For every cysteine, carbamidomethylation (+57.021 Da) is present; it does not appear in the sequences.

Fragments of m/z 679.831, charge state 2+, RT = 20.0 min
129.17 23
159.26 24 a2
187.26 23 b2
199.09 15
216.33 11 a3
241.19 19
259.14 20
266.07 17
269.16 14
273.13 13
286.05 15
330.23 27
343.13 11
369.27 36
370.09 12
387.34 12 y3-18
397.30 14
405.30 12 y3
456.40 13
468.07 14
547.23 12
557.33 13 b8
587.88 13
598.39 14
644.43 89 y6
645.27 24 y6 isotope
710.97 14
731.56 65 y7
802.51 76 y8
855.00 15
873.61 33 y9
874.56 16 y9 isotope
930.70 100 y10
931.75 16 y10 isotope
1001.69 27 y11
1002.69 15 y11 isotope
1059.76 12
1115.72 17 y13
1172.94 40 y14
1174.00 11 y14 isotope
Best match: VSGGGAGAASPAAEEK
Match probability: 99%
Mods: none
Formula: C55H91N17O23
Share of listed intensity explained: 65%
Cleavages seen: 9 of 15
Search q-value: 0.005
Species: Deinococcus radiodurans
Observed mass: 1357.647 Da
Cleavage: one end was not made by the enzyme
Residues whose order the peaks leave open: V1-S2, P11-A13, E14-K16

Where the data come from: The proteins had been digested by trypsin. Fragmented by HCD. Fragment masses are of low resolution, good to about 0.5 m/z.